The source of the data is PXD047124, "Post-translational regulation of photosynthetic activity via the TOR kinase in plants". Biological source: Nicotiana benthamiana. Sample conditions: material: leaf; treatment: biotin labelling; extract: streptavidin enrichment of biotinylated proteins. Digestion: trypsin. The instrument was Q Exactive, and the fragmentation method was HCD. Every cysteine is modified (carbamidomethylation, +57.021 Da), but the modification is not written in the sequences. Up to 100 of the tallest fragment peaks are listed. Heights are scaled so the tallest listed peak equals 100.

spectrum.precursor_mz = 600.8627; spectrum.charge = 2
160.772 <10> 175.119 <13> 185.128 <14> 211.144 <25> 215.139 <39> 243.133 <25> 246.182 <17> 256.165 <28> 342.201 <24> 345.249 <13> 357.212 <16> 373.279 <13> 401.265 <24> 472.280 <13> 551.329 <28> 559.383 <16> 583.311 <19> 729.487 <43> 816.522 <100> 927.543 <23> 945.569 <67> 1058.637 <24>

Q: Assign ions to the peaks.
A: y2 (246.182), y3 (345.249), y5 (559.383), y7 (729.487), y8 (816.522), y9 (945.569), y10 (1058.637), b3 (256.165), y9-H2O (927.543), internal-AL (185.128), internal-IT (215.139), internal-LE (243.133)

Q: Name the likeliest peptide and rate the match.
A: AALESGITLVVK
Chance of being right: 0.99

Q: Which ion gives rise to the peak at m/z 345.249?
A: The ion observed at m/z 345.249 is y3. It represents the last 3 residues (VVK), charge 1+.